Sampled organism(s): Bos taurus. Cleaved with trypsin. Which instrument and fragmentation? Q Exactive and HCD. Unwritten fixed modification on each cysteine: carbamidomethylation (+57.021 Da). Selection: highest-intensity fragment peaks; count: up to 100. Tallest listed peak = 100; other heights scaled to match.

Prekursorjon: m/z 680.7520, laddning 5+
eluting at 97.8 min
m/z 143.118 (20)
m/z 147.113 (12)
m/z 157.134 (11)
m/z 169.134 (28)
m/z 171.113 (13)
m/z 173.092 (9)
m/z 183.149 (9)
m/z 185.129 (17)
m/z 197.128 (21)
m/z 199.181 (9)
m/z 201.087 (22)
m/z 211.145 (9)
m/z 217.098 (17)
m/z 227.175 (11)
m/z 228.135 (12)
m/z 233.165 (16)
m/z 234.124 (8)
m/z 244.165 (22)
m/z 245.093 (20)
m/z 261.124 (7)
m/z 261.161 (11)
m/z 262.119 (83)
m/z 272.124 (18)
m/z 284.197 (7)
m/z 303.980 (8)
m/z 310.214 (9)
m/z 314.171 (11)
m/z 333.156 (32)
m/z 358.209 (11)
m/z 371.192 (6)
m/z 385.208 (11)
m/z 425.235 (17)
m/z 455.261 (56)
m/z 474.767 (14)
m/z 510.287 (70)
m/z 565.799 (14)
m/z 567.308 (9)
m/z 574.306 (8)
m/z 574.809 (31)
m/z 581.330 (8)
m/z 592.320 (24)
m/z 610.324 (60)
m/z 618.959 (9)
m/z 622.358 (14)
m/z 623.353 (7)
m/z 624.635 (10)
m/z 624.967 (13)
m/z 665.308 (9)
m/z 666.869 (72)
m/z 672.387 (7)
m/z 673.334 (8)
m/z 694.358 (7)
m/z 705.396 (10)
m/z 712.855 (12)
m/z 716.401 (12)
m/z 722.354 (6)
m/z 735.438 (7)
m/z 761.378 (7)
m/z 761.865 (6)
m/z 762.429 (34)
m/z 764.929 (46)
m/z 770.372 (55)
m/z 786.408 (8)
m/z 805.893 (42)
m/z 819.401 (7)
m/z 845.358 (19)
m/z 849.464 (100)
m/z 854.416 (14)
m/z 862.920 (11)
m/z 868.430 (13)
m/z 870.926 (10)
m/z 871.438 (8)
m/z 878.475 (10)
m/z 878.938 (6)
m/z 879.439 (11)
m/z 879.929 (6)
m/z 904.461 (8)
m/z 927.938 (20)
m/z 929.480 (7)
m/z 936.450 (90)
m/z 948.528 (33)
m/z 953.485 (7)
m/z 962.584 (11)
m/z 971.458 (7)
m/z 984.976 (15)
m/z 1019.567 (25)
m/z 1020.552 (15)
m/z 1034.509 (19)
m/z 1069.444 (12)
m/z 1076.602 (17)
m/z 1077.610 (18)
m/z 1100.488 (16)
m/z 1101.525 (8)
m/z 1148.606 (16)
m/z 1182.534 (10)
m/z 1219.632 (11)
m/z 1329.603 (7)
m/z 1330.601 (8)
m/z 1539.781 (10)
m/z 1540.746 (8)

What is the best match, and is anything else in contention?
FNAPLFLSHPHFYNADPVLAEAVSGLHPNPK
Reliability: 0.99

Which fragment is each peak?
mz,ion
143.12,AV-CO internal
147.11,y1
157.13,LA-CO internal
169.13,PV-CO internal
171.11,AV internal
173.09,AE-CO internal
183.15,PL-CO internal
185.13,LA internal
197.13,PV internal
201.09,AE internal
211.15,PL internal
228.14,y4++
233.17,LF-CO internal
234.12,a2
244.17,y2
245.09,b2-NH3
261.16,LF internal
262.12,b2
272.12,AEA internal
284.20,VLA internal
310.21,PVL internal
314.17,LAE internal
333.16,b3
358.21,y3
371.19,AEAV internal
385.21,LAEA internal
425.24,y8++
455.26,y4
474.77,y9++
510.29,y10++
565.80,y11-H2O++
574.81,y11++
581.33,PVLAEA internal
592.32,y5
610.32,y12++
624.64,b16+++
624.97,b16+++ 13C
666.87,y13++
673.33,b6-NH3
716.40,y14++
762.43,y7
764.93,y15++
849.46,y8
878.94,b15++
879.44,b15++ 13C
927.94,b16-NH3++
936.45,b16++
948.53,y9
984.98,b17++
1019.57,y10
1034.51,b18++
1148.61,y11
1219.63,y12

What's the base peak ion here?
Peak m/z 849.464 -> y8: the last 8 residues (SGLHPNPK), charge 1+.